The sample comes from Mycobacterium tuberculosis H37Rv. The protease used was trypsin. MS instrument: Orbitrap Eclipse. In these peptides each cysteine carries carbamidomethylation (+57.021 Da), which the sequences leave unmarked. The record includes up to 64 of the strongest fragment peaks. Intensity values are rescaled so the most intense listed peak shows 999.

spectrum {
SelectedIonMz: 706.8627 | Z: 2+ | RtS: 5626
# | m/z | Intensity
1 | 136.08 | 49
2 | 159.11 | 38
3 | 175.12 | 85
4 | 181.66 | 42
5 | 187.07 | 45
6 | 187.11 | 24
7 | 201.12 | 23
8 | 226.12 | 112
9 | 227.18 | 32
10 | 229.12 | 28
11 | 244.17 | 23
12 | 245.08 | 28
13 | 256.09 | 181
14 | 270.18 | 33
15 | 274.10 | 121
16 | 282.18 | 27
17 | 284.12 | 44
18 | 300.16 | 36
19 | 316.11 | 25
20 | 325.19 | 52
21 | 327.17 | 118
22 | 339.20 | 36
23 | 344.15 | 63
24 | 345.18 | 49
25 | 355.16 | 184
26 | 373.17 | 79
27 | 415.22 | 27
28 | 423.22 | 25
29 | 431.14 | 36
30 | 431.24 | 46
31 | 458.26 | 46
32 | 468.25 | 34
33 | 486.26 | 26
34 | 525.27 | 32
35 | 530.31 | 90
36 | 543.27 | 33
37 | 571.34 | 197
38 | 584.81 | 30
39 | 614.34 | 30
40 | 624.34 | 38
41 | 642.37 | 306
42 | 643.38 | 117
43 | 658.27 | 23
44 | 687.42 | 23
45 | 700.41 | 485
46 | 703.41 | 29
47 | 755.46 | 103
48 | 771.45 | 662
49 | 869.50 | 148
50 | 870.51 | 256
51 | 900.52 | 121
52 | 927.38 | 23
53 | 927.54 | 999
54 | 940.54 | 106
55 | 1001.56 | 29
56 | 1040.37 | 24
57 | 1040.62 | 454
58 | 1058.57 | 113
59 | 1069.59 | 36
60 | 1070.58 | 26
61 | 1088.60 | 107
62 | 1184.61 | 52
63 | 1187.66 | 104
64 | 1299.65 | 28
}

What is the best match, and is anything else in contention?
{"LDDEANIAPWLR": "99%"}

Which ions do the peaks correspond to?
175.12 [y1], 571.34 [y4], 642.37 [y5], 755.46 [y6], 869.50 [y7], 940.54 [y8], 1069.59 [y9], 1184.61 [y10], 229.12 [b2], 344.15 [b3], 658.27 [b6], 201.12 [a2]
Probable second peptide in the scan: ADSVLGVAGLVNAAR (2+, m/z 706.90): 187.07 [b2], 274.10 [b3], 373.17 [b4], 431.24 [y4], 486.26 [b5], 530.31 [y5], 700.41 [y7], 771.45 [y8], 870.51 [y9], 927.54 [y10], 1040.62 [y11]